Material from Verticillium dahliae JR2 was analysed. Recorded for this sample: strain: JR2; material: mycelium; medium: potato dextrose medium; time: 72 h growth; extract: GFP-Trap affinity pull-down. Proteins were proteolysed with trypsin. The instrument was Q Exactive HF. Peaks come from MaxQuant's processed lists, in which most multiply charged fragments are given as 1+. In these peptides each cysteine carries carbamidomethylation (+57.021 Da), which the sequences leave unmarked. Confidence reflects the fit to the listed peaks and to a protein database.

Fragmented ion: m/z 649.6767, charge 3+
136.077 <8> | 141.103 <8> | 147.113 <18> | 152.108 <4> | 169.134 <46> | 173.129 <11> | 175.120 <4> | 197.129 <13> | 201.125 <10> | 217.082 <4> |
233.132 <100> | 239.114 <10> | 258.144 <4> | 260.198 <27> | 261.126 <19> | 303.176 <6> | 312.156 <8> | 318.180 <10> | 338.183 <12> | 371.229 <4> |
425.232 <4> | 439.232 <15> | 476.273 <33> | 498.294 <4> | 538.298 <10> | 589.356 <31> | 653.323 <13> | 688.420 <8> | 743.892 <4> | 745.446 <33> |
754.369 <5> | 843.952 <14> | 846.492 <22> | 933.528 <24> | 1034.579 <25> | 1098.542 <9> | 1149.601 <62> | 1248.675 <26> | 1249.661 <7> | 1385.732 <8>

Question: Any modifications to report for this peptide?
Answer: Yes. What should be reported: oxidation on M1.

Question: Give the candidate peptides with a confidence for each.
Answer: M(ox)ITVTHVDTSTGVLSELK [very strong, 99%]

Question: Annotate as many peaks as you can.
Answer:
233.132	a2
1149.601	y11
745.446	y7
476.273	y4
589.356	y5
260.198	y2
1248.675	y12
1034.579	y10
933.528	y9
846.492	y8
261.126	b2
147.113	y1
439.232	int(TVTH)
843.952	y16++
197.129	b2-CH4SO
338.183	int(VTH)
173.129	int(TV-CO)
239.114	int(TH)
201.125	int(TV)
688.420	y6
1385.732	y13
217.082	int(DT)
371.229	y3-H2O
743.892	y14++
258.144	int(TGV)
498.294	b5-CH4SO

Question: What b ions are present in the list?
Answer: b2.

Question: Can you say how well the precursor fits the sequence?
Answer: The deviation from the calculated m/z of 649.6750 is +2.7 ppm.